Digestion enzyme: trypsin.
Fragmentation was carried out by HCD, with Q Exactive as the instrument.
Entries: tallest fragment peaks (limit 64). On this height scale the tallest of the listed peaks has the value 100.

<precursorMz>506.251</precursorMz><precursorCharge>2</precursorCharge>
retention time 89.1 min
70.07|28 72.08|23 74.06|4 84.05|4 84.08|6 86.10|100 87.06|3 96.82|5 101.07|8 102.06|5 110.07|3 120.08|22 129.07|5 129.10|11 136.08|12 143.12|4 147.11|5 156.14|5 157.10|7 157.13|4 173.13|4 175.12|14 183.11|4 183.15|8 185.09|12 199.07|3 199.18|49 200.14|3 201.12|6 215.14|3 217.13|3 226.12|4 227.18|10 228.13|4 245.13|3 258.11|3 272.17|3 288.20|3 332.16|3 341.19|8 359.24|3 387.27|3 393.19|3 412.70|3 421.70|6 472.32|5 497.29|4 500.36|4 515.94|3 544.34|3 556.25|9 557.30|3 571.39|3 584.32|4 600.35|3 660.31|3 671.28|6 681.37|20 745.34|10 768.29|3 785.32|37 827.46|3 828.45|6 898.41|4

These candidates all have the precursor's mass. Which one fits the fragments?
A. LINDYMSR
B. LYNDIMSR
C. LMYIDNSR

A

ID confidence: 99%
Labelled peaks: y1 175.12 | y3 393.19 | y4 556.25 | y5 671.28 | y6 785.32 | y7 898.41 | b2 227.18 | y2-NH3 245.13 | y6-NH3 768.29 | a2 199.18 | int(IN-CO) 200.14 | int(IN) 228.13 | L/I immonium 86.10 | N immonium 87.06 | Y immonium 136.08